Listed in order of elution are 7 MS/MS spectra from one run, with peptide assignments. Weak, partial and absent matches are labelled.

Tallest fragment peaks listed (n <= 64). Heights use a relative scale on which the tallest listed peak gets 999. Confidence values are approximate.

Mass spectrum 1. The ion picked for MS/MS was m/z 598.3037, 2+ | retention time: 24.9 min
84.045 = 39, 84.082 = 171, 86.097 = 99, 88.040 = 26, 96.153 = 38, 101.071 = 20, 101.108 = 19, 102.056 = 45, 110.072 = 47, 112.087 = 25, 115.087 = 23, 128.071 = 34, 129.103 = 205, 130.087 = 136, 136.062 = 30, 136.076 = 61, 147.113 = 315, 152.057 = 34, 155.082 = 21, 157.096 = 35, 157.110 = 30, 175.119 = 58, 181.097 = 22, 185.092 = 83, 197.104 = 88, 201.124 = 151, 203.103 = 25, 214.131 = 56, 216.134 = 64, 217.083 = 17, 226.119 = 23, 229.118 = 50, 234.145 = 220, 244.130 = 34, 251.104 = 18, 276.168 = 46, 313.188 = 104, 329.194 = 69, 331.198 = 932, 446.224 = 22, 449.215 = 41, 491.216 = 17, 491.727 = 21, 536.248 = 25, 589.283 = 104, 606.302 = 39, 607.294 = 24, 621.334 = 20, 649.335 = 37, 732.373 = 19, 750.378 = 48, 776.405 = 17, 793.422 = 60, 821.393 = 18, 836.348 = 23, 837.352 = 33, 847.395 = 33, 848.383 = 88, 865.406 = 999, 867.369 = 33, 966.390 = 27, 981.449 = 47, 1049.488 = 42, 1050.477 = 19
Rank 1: RYESLTDPSK
Confidence: 99%
Alternative assignments: none found
Formula: C51H82N14O19 | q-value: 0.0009 | Peptide ends: one end was not made by the enzyme
Explained peaks: {"b7": 865.406, "y3": 331.198, "y1": 147.113, "y2": 234.145, "y1-H2O": 129.103, "immonium K-NH3": 84.082, "internal SL": 201.124, "y1-NH3": 130.087, "y3-H2O": 313.188, "immonium L/I": 86.097, "b7-NH3": 848.383, "internal PS": 185.092, "y2-H2O": 216.134, "immonium Y": 136.076, "b6": 750.378, "immonium E": 102.056, "b9": 1049.488, "b3": 449.215, "immonium E-H2O": 84.045, "b5": 649.335, "internal PS-CO": 157.096, "b7-H2O": 847.395, "immonium D": 88.040, "b4": 536.248, "immonium R-NH3": 112.087, "y4": 446.224, "a5": 621.334, "immonium K": 101.108, "b6-H2O": 732.373, "internal ES": 217.083}

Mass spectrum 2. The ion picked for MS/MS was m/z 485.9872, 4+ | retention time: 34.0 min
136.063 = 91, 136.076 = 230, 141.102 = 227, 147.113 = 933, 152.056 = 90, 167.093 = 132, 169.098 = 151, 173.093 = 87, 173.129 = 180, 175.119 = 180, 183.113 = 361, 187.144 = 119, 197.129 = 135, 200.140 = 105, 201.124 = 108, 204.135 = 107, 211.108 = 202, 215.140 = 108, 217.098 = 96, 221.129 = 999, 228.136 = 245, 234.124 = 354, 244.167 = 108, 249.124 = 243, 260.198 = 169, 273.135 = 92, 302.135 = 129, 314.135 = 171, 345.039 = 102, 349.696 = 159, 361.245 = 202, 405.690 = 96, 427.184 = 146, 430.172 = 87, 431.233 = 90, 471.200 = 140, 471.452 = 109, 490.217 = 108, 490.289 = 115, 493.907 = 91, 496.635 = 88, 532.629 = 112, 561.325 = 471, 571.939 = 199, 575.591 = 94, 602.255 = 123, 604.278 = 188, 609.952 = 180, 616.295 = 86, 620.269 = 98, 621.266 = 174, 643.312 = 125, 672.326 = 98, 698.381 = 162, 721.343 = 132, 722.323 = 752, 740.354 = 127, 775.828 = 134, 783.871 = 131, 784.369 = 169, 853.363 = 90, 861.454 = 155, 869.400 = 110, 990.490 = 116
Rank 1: LNFSH(cam)GTHEYHAETIK
Confidence: 60%
Alternative assignments: LNFSHGTH(cam)EYHAETIK (15%)
Positional isomers that this scan does not fully resolve.
Explained peaks for the leading candidate: {"y1": 147.113, "y5": 561.325, "b2": 228.136, "immonium Y": 136.076, "y3": 361.245, "b2-NH3": 211.108, "y14+++": 571.939, "y15+++": 609.952, "y2": 260.198, "y13++ 13C": 784.369, "y6": 698.381, "y6++": 349.696, "y7": 861.454, "y13++": 783.871, "internal AET": 302.135, "y12++": 740.354, "y11++": 643.312, "y8": 990.490, "y4": 490.289, "internal H(cam)GTH": 490.217, "a2": 200.140, "y12+++": 493.907, "y7++": 431.233, "internal HEY": 430.172}

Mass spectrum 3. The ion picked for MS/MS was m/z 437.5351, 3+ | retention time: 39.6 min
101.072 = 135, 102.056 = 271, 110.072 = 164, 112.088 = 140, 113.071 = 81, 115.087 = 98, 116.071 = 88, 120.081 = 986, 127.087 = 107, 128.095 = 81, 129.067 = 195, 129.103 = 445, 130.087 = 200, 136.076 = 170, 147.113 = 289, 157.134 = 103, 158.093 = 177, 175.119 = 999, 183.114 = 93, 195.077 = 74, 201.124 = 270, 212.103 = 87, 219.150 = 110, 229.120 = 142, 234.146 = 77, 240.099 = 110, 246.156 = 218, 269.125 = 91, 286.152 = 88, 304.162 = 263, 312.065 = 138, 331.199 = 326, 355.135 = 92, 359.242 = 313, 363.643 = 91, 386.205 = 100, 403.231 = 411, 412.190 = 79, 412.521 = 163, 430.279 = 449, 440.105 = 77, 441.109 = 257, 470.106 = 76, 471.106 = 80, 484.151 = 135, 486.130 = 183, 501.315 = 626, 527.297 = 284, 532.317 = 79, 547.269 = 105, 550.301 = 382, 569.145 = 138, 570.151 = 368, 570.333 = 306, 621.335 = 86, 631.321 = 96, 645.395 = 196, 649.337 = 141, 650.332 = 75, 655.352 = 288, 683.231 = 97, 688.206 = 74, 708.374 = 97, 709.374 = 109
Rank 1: KEEELQAALAR with an iron(III) ion in place of three protons (+52.911 Da); the site is not settled
Confidence: 90%
Alternative assignments: none found
Explained peaks: {"y1": 175.119, "y5": 501.315, "y4": 430.279, "y3": 359.242, "immonium E": 102.056, "y2": 246.156, "y1-NH3": 158.093, "immonium R-NH3": 112.088, "b4": 569.145, "immonium Q": 101.072, "b3": 440.105}

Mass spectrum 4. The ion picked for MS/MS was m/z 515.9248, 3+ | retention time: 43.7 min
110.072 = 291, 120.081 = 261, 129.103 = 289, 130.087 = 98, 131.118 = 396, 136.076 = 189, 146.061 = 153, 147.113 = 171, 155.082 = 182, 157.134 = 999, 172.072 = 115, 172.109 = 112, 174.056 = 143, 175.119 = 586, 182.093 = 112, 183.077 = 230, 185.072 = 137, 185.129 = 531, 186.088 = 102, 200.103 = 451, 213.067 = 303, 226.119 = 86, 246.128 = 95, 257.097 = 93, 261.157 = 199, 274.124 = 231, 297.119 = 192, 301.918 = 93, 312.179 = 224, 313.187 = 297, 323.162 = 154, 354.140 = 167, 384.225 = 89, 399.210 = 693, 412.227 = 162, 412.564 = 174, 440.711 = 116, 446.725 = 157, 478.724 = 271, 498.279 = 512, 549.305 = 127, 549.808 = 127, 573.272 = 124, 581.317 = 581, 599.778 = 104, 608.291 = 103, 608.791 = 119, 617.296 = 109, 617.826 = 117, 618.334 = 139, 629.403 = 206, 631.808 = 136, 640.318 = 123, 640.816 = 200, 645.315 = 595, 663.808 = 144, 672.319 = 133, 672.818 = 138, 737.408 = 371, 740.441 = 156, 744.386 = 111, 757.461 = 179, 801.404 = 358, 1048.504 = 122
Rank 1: LAQANGW(kyn)GVM(ox)VSHR
Confidence: 90%
Alternative assignments: none found
Formula: C65H104N22O20S | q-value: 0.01
Explained peaks: {"a2": 157.134, "y3": 399.210, "y5": 645.315, "y1": 175.119, "y5-CH4SO": 581.317, "b2": 185.129, "y4": 498.279, "internal AQ": 200.103, "y7-CH4SO": 737.408, "y7": 801.404, "b3": 313.187, "immonium H": 110.072, "y2": 312.179, "y5++": 323.162, "y12-NH3++": 672.818, "y12-H2O++": 672.319, "y11-H2O++ 13C": 608.791, "internal NG": 172.072, "internal AQ-CO": 172.109, "y6": 744.386, "y11++": 617.296, "y11-H2O++": 608.291, "internal AN": 186.088, "b4": 384.225}

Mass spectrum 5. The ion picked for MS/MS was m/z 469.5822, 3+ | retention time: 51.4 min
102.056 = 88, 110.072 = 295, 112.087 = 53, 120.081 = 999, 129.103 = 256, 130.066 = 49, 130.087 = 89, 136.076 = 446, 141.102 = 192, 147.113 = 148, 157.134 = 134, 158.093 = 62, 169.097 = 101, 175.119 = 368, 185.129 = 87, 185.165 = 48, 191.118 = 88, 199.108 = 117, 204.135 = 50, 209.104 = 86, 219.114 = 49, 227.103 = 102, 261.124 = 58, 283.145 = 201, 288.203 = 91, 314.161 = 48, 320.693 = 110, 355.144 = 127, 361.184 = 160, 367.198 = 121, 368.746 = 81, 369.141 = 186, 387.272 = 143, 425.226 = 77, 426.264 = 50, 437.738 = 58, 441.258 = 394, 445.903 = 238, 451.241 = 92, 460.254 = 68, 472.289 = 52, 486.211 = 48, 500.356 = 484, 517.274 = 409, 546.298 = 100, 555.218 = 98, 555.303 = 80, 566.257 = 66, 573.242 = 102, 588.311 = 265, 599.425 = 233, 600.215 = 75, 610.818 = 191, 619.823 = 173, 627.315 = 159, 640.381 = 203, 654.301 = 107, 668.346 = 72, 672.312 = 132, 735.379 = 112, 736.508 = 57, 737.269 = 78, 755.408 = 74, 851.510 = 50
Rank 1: APEEEDHVLVLR
Confidence: 99%
Alternative assignments: none found
Formula: C61H99N17O21 | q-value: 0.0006 | Peptide ends: one end was not made by the enzyme
Explained peaks: {"y4": 500.356, "y1": 175.119, "immonium H": 110.072, "y11+++": 445.903, "y5": 599.425, "a2": 141.102, "y10-H2O++": 610.818, "y10++": 619.823, "y3": 387.272, "b2": 169.097, "y9-H2O++": 546.298, "y2": 288.203, "immonium E": 102.056, "y6++": 368.746, "y9++": 555.303, "internal PEEEDH": 737.269, "internal PEEED": 600.215, "y11++": 668.346, "y1-NH3": 158.093, "immonium R-NH3": 112.087, "y7": 851.510}

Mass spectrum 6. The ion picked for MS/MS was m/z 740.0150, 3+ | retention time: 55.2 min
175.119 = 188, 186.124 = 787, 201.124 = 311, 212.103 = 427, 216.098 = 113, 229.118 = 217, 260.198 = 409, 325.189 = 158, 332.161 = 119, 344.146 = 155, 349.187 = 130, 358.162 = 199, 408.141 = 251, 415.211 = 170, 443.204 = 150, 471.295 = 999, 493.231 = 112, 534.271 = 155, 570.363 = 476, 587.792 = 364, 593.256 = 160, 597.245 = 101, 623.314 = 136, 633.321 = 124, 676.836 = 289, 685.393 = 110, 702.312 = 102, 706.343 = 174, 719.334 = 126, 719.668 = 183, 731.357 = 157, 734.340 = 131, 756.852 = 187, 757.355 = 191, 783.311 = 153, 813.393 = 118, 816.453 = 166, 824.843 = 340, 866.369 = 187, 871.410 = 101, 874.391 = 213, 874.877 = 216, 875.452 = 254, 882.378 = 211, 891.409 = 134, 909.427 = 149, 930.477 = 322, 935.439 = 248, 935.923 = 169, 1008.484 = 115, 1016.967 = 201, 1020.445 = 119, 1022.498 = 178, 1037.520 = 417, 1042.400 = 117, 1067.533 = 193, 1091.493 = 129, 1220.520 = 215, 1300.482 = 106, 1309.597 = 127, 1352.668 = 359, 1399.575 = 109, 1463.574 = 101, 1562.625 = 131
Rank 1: (cam)-KYEDIC(cam)PSTHNMDVPNIK
Confidence: 70%
Alternative assignments: K(cam)YEDIC(cam)PSTHNMDVPNIK (20%)
Positional isomers that this scan does not fully resolve.
Explained peaks for the leading candidate: {"y4": 471.295, "b1": 186.124, "y5": 570.363, "internal PN": 212.103, "y2": 260.198, "y12": 1352.668, "b13++": 824.843, "y8": 930.477, "internal DI-CO": 201.124, "y12++": 676.836, "internal YED": 408.141, "y16++": 935.439, "internal DI": 229.118, "y17++": 1016.967, "internal EDI": 358.162, "y9": 1067.533, "y13++ 13C": 757.355, "y13++": 756.852, "b6": 866.369, "b5": 706.343, "b4": 593.256, "internal PNI": 325.189, "y9++": 534.271, "precursor-NH3+++": 734.340, "b2": 349.187, "b2-NH3": 332.161, "y14++": 813.393, "y6": 685.393}

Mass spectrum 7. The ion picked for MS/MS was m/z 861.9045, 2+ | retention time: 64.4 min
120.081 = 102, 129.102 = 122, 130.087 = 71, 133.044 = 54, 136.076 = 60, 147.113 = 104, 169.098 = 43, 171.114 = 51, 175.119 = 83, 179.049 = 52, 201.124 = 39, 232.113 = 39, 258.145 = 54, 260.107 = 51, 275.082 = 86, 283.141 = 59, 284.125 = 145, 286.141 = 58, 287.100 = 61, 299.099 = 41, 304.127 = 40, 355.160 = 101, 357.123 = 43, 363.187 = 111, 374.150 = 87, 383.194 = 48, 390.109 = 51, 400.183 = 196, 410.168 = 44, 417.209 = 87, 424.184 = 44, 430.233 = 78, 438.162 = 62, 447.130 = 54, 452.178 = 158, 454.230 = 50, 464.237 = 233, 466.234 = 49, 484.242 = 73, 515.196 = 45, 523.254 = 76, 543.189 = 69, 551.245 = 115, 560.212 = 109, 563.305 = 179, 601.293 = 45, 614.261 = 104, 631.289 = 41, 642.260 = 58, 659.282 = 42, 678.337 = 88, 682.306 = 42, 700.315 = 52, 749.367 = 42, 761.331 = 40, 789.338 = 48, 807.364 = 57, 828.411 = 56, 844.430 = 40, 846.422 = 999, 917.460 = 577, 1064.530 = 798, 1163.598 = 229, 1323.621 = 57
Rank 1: LGN(deam)NC(cam)VFAPADVTSEK
Confidence: 95%
Alternative assignments: none found
Formula: C73H115N19O27S | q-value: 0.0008
Explained peaks: {"y8": 846.422, "y10": 1064.530, "y9": 917.460, "y4": 464.237, "y11": 1163.598, "b4": 400.183, "y5": 563.305, "internal PAD": 284.125, "y1-H2O": 129.102, "y3": 363.187, "b5": 560.212, "y1": 147.113, "immonium F": 120.081, "internal APAD": 355.160, "y6": 678.337, "internal NC(cam)V": 374.150, "internal NC(cam)": 275.082, "internal PADVT": 484.242, "y1-NH3": 130.087, "b5-NH3": 543.189, "internal GN(deam)N": 287.100, "b6-NH3": 642.260, "b3": 286.141, "y12": 1323.621, "y8-H2O": 828.411, "immonium C(cam)": 133.044, "a3": 258.145, "internal GN(deam)NC(cam)": 447.130, "b2": 171.114, "internal N(deam)NC(cam)": 390.109, "internal C(cam)V": 260.107, "internal PADV": 383.194, "internal AP": 169.098, "y7": 749.367, "b6": 659.282, "a6": 631.289, "internal C(cam)V-CO": 232.113, "internal VT": 201.124}

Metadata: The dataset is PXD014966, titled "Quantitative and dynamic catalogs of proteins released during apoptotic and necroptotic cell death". This sample is of Homo sapiens origin. Recorded for this sample: time: 7 h; method: label-free. For digestion, trypsin was used. Fragmentation was carried out by HCD.